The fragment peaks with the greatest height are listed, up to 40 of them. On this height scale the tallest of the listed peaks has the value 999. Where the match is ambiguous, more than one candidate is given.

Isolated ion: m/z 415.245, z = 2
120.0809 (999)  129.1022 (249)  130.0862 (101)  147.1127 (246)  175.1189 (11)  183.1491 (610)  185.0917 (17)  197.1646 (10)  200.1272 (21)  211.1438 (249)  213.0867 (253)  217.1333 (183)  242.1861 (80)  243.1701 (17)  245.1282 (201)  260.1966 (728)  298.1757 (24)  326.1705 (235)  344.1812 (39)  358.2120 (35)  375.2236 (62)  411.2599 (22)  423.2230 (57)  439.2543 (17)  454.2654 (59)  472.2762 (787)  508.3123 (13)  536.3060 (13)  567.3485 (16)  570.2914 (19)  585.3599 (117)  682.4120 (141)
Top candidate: FPIPDLK [99%]
Mods: none | Calculated mass: 828.4745 Da | Share of listed intensity explained: 98% | Bonds covered: 6 of 6 | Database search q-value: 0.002 | Neutral mass: 828.475 Da | Residues the ladder does not order: none
Peak assignments: 120.0809 -> imm. F; 129.1022 -> y1-H2O; 130.0862 -> y1-NH3; 147.1127 -> y1; 183.1491 -> int PI-CO; 185.0917 -> int PD-CO; 211.1438 -> int PI; 213.0867 -> int PD; 217.1333 -> a2; 242.1861 -> y2-H2O; 243.1701 -> y2-NH3; 245.1282 -> b2; 260.1966 -> y2; 326.1705 -> int IPD; 358.2120 -> b3; 375.2236 -> y3; 423.2230 -> int PIPD; 439.2543 -> int IPDL; 454.2654 -> y4-H2O; 472.2762 -> y4; 536.3060 -> int PIPDL; 567.3485 -> y5-H2O; 570.2914 -> b5; 585.3599 -> y5; 682.4120 -> y6

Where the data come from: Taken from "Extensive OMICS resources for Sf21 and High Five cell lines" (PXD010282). The study covers Spodoptera frugiperda and Trichoplusia ni. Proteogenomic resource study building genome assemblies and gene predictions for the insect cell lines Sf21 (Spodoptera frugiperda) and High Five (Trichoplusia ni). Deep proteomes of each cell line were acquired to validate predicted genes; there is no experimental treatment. Conditions of this sample: strain: Sf21; material: cells; extract: tryptic peptides, high pH reversed-phase prefractionated; method: MaxQuant Andromeda peak list, HCD FTMS. Enzyme used for proteolysis: trypsin. These are deconvoluted peaks, so an ion of higher charge, the precursor included, can appear at its 1+ m/z.